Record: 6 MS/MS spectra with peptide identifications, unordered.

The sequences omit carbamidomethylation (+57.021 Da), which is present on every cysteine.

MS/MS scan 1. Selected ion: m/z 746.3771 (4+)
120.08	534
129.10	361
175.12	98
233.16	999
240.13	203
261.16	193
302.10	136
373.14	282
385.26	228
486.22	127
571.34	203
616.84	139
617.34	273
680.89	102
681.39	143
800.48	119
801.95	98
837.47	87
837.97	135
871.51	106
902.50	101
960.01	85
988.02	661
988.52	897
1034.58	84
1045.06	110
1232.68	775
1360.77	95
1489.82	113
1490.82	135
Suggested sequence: (+43.01)-VDDLDFFIGDEAIEKPTYATKWPIR (almost certain)
Modifications: carbamylation on the N-terminus
Precursor mass error: -0.6 ppm
Intensity explained: 85%
Protein match: Actin-related protein 3 (ACTR3, P61158)
Residues: 55-79
Observed mass: 2981.479 Da
Residues whose order the peaks leave open: V1-D3, D5-I8, G9-E11, P16-T17, T20-K21, P23-I24
Fragment annotation:
120.08	534	imm F
129.10	361	unknown
175.12	98	y1
233.16	999	internal FI-CO
240.13	203	unknown
261.16	193	internal FI
302.10	136	internal GDE
373.14	282	b3
385.26	228	y3
486.22	127	b4
571.34	203	y4
616.84	139	y10²⁺
617.34	273	unknown
680.89	102	y11²⁺
681.39	143	y11²⁺ iso1
800.48	119	y6
801.95	98	y13²⁺
837.47	87	y14²⁺
837.97	135	y14²⁺ iso1
871.51	106	y7
902.50	101	unknown
960.01	85	unknown
988.02	661	y17²⁺
988.52	897	y17²⁺ iso1
1034.58	84	y8
1045.06	110	unknown
1232.68	775	y10
1360.77	95	y11
1489.82	113	y12
1490.82	135	y12 iso1

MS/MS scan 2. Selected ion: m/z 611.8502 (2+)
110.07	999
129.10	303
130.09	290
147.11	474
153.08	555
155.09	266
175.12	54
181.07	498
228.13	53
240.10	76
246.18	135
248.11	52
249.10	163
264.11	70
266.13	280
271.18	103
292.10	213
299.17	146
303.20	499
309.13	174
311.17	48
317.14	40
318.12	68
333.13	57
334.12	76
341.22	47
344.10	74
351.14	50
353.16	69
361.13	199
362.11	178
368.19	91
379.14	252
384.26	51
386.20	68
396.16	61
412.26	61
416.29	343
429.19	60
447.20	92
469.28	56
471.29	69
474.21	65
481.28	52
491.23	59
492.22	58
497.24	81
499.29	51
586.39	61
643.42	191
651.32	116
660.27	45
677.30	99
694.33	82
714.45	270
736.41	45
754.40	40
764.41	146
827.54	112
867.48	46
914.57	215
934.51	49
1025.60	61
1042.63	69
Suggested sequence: (+43.01)-HQSLAGGIIGVK (almost certain)
Modifications: carbamylation on the N-terminus
Precursor mass error: +2.4 ppm
Intensity explained: 66%
Protein match: Heterogeneous nuclear ribonucleoprotein K (HNRNPK, P61978)
Residues: 152-163
Observed mass: 1221.686 Da
Residues whose order the peaks leave open: none
Fragment annotation:
110.07	999	imm H
129.10	303	y1-H2O
130.09	290	y1-NH3
147.11	474	y1
153.08	555	a1
155.09	266	unknown
175.12	54	unknown
181.07	498	b1
228.13	53	internal GGI
240.10	76	unknown
246.18	135	y2
248.11	52	unknown
249.10	163	unknown
264.11	70	unknown
266.13	280	unknown
271.18	103	unknown
292.10	213	b2-NH3
299.17	146	internal LAGG
303.20	499	y3
309.13	174	b2
311.17	48	unknown
317.14	40	unknown
318.12	68	unknown
333.13	57	unknown
334.12	76	unknown
341.22	47	internal GGII
344.10	74	unknown
351.14	50	unknown
353.16	69	unknown
361.13	199	unknown
362.11	178	unknown
368.19	91	unknown
379.14	252	b3-NH3
384.26	51	unknown
386.20	68	unknown
396.16	61	b3
412.26	61	unknown
416.29	343	y4
429.19	60	unknown
447.20	92	unknown
469.28	56	unknown
471.29	69	unknown
474.21	65	unknown
481.28	52	unknown
491.23	59	b4-H2O
492.22	58	b4-NH3
497.24	81	unknown
499.29	51	unknown
586.39	61	y6
643.42	191	y7
651.32	116	unknown
660.27	45	unknown
677.30	99	b7-NH3
694.33	82	b7
714.45	270	y8
736.41	45	unknown
754.40	40	unknown
764.41	146	unknown
827.54	112	y9
867.48	46	unknown
914.57	215	y10
934.51	49	unknown
1025.60	61	y11-NH3
1042.63	69	y11

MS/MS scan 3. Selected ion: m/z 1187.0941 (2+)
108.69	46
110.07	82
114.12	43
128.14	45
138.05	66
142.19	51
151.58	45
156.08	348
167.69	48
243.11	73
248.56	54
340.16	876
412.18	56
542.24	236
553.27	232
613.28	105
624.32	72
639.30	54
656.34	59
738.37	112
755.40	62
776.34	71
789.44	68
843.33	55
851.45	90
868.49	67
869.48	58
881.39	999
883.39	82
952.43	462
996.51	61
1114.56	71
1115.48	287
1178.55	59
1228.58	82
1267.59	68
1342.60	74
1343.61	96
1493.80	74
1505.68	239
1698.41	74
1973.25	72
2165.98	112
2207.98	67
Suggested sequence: IVGNSGLNIYNLYAPCAGGVPSH (almost certain)
Modifications: only the fixed ones
Precursor mass error: +6.5 ppm
Intensity explained: 74%
Protein match: Lysosomal protective protein (CTSA, P10619)
Residues: 266-288
Observed mass: 2372.174 Da
Residues whose order the peaks leave open: I1-N8, P15-C16, G18-V20
Fragment annotation:
108.69	46	unknown
110.07	82	imm H
114.12	43	unknown
128.14	45	unknown
138.05	66	unknown
142.19	51	unknown
151.58	45	unknown
156.08	348	y1
167.69	48	unknown
243.11	73	y2
248.56	54	unknown
340.16	876	y3
412.18	56	unknown
542.24	236	internal PCAGGV
553.27	232	y6
613.28	105	unknown
624.32	72	y7
639.30	54	unknown
656.34	59	unknown
738.37	112	b8-NH3
755.40	62	b8
776.34	71	unknown
789.44	68	unknown
843.33	55	unknown
851.45	90	b9-NH3
868.49	67	b9
869.48	58	unknown
881.39	999	y9
883.39	82	unknown
952.43	462	y10
996.51	61	unknown
1114.56	71	unknown
1115.48	287	y11
1178.55	59	p-NH3²⁺
1228.58	82	y12
1267.59	68	unknown
1342.60	74	y13
1343.61	96	y13 iso1
1493.80	74	unknown
1505.68	239	y14
1698.41	74	unknown
1973.25	72	unknown
2165.98	112	unknown
2207.98	67	unknown

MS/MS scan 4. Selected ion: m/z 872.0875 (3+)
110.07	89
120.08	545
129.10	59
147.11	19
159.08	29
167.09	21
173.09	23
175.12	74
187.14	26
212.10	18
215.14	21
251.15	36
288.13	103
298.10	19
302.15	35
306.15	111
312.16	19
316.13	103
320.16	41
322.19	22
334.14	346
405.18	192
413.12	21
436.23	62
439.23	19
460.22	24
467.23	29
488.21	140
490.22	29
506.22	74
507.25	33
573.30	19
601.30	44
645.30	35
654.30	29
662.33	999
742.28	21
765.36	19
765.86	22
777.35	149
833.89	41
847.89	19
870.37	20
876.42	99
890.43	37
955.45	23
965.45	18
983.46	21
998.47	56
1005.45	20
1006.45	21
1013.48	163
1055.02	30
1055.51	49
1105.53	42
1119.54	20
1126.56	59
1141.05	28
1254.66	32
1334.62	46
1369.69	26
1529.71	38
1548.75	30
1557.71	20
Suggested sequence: (+42.01)-TFSQLSELHCDKLHVDPENFR (almost certain)
Modifications: acetylation on the N-terminus
Precursor mass error: +4.8 ppm
Intensity explained: 65%
Protein match: Hemoglobin subunit delta (HBD, P02042)
Residues: 85-105
Observed mass: 2613.241 Da
Residues whose order the peaks leave open: T1-Q4, S6-E7, P17-E18
Fragment annotation:
110.07	89	imm H
120.08	545	imm F
129.10	59	unknown
147.11	19	unknown
159.08	29	unknown
167.09	21	unknown
173.09	23	unknown
175.12	74	y1
187.14	26	unknown
212.10	18	unknown
215.14	21	unknown
251.15	36	internal LH
288.13	103	unknown
298.10	19	internal HC
302.15	35	unknown
306.15	111	unknown
312.16	19	internal VDP
316.13	103	unknown
320.16	41	unknown
322.19	22	y2
334.14	346	unknown
405.18	192	unknown
413.12	21	internal HCD
436.23	62	y3
439.23	19	unknown
460.22	24	unknown
467.23	29	internal SELH
488.21	140	b4-H2O
490.22	29	unknown
506.22	74	b4
507.25	33	y8²⁺
573.30	19	unknown
601.30	44	b5-H2O
645.30	35	y5-NH3
654.30	29	unknown
662.33	999	y5
742.28	21	unknown
765.36	19	y12²⁺
765.86	22	y12²⁺ iso1
777.35	149	y6
833.89	41	y13²⁺
847.89	19	unknown
870.37	20	unknown
876.42	99	y7
890.43	37	y14²⁺
955.45	23	unknown
965.45	18	unknown
983.46	21	unknown
998.47	56	y16²⁺
1005.45	20	unknown
1006.45	21	unknown
1013.48	163	y8
1055.02	30	y17²⁺
1055.51	49	y17²⁺ iso1
1105.53	42	unknown
1119.54	20	unknown
1126.56	59	y9
1141.05	28	unknown
1254.66	32	y10
1334.62	46	unknown
1369.69	26	y11
1529.71	38	y12
1548.75	30	unknown
1557.71	20	unknown

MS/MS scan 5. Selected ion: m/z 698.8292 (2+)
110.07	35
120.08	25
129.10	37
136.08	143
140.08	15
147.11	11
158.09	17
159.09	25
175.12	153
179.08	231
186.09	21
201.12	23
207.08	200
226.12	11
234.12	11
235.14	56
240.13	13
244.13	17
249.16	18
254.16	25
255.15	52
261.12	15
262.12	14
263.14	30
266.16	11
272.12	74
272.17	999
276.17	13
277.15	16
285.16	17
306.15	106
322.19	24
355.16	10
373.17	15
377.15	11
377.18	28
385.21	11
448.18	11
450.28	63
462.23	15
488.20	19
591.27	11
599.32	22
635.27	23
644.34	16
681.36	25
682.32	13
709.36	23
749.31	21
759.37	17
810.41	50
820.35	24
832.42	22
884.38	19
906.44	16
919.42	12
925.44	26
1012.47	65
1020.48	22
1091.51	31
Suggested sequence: (+43.01)-YVANFDEKDPR (almost certain)
Modifications: carbamylation on the N-terminus
Precursor mass error: +1.4 ppm
Intensity explained: 72%
Protein match: Rab GDP dissociation inhibitor beta (GDI2, P50395)
Residues: 146-156
Observed mass: 1395.644 Da
Residues whose order the peaks leave open: E7-D9
Fragment annotation:
110.07	35	unknown
120.08	25	imm F
129.10	37	unknown
136.08	143	imm Y
140.08	15	unknown
147.11	11	unknown
158.09	17	y1-NH3
159.09	25	unknown
175.12	153	y1
179.08	231	a1
186.09	21	internal AN
201.12	23	unknown
207.08	200	b1
226.12	11	unknown
234.12	11	internal NF-CO
235.14	56	unknown
240.13	13	unknown
244.13	17	internal KD
249.16	18	unknown
254.16	25	y2-H2O
255.15	52	y2-NH3
261.12	15	unknown
262.12	14	internal NF
263.14	30	unknown
266.16	11	unknown
272.12	74	unknown
272.17	999	y2
276.17	13	unknown
277.15	16	unknown
285.16	17	internal VAN
306.15	106	b2
322.19	24	unknown
355.16	10	internal DEK-H2O
373.17	15	internal DEK
377.15	11	internal NFD
377.18	28	b3
385.21	11	unknown
448.18	11	internal ANFD
450.28	63	unknown
462.23	15	unknown
488.20	19	internal DEKD
591.27	11	unknown
599.32	22	unknown
635.27	23	unknown
644.34	16	y5
681.36	25	unknown
682.32	13	unknown
709.36	23	unknown
749.31	21	unknown
759.37	17	y6
810.41	50	unknown
820.35	24	unknown
832.42	22	unknown
884.38	19	unknown
906.44	16	y7
919.42	12	unknown
925.44	26	unknown
1012.47	65	unknown
1020.48	22	y8
1091.51	31	y9

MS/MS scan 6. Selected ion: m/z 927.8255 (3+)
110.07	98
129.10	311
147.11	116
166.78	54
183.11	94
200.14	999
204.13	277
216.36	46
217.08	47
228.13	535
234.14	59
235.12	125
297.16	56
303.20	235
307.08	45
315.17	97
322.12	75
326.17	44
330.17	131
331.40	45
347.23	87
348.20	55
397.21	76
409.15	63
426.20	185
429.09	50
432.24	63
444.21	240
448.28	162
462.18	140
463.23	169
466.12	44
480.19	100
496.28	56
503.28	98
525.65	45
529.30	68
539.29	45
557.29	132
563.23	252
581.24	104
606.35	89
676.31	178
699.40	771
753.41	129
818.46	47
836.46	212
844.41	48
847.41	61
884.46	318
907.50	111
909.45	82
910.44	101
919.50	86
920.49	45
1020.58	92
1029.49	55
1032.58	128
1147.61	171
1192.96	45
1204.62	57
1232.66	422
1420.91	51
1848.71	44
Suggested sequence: NLSELKPHIN(+0.98)GPFTPDLAHPVAEVGK (almost certain)
Modifications: deamidation on N10
Precursor mass error: +1.8 ppm
Intensity explained: 70%
Protein match: Aconitate hydratase, mitochondrial (ACO2, Q99798)
Residues: 341-366
Observed mass: 2780.455 Da
Residues whose order the peaks leave open: N1-L2, K6-H8, P12-T14, P15-D16, P20-V21
Fragment annotation:
110.07	98	imm H
129.10	311	y1-H2O
147.11	116	y1
166.78	54	unknown
183.11	94	unknown
200.14	999	a2
204.13	277	y2
216.36	46	unknown
217.08	47	internal SE
228.13	535	b2
234.14	59	unknown
235.12	125	internal PH
297.16	56	b3-H2O
303.20	235	y3
307.08	45	unknown
315.17	97	b3
322.12	75	unknown
326.17	44	unknown
330.17	131	internal LSE
331.40	45	unknown
347.23	87	unknown
348.20	55	internal PHI
397.21	76	internal PDLA
409.15	63	unknown
426.20	185	b4-H2O
429.09	50	unknown
432.24	63	y4
444.21	240	b4
448.28	162	unknown
462.18	140	unknown
463.23	169	internal PHIN(+0.98)
466.12	44	unknown
480.19	100	unknown
496.28	56	internal PVAEV
503.28	98	y5
525.65	45	unknown
529.30	68	a5
539.29	45	b5-H2O
557.29	132	b5
563.23	252	unknown
581.24	104	unknown
606.35	89	unknown
676.31	178	unknown
699.40	771	y7
753.41	129	unknown
818.46	47	y8-H2O
836.46	212	y8
844.41	48	unknown
847.41	61	unknown
884.46	318	unknown
907.50	111	y9
909.45	82	unknown
910.44	101	unknown
919.50	86	b8
920.49	45	unknown
1020.58	92	y10
1029.49	55	unknown
1032.58	128	b9
1147.61	171	b10
1192.96	45	unknown
1204.62	57	b11
1232.66	422	y12
1420.91	51	unknown
1848.71	44	unknown

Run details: Sample source (organism): Homo sapiens. Fragmentation by HCD.